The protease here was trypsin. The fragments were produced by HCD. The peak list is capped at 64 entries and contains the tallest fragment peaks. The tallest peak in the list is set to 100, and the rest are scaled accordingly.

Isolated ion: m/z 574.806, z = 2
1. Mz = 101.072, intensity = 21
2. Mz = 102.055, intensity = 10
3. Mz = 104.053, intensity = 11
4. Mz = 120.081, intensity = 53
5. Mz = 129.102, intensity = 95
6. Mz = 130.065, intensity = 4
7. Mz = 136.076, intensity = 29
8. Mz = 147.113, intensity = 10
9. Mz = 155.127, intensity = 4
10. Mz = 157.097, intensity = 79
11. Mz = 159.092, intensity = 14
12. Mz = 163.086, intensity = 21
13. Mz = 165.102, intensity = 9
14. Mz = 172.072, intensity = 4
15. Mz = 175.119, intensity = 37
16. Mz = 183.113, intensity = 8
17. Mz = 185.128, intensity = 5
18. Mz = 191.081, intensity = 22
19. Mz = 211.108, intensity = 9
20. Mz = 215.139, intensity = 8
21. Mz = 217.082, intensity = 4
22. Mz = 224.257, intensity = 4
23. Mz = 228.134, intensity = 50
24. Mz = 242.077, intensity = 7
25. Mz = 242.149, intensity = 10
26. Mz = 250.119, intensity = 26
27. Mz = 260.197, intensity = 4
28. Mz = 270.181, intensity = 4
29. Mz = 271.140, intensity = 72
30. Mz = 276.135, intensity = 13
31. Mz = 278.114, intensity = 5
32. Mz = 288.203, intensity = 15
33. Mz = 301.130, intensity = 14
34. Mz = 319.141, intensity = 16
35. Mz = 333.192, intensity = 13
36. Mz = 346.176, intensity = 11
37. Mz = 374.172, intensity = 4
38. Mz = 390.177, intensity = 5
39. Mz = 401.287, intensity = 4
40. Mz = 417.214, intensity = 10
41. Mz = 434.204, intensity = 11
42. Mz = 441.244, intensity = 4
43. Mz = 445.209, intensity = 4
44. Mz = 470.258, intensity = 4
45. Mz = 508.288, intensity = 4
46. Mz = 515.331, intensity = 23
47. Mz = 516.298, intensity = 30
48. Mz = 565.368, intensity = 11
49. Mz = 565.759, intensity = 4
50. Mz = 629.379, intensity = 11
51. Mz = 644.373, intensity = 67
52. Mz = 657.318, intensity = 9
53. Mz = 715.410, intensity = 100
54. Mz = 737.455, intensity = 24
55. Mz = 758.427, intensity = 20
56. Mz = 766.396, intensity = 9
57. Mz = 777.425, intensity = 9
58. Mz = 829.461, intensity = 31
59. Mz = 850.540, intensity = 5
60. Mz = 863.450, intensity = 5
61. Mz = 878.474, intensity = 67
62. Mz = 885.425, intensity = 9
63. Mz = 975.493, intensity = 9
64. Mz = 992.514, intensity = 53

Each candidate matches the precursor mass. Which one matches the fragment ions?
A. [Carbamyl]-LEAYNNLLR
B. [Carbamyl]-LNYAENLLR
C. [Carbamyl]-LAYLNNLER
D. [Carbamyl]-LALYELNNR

Answer B: [Carbamyl]-LNYAENLLR. b and y ions with a match: 7 for A, 11 for B, 5 for C and 5 for D.

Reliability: almost certain, 99%
Annotation:
Imm-E: 102.055
a1: 129.102
Imm-Y: 136.076
b1: 157.097
y1: 175.119
internal NL: 228.134
internal NY-CO: 250.119
b2: 271.140
internal NY: 278.114
y2: 288.203
y3: 401.287
b3: 434.204
internal ENLL: 470.258
y4: 515.331
y5: 644.373
y6: 715.410
y7: 878.474
y8-NH3: 975.493
y8: 992.514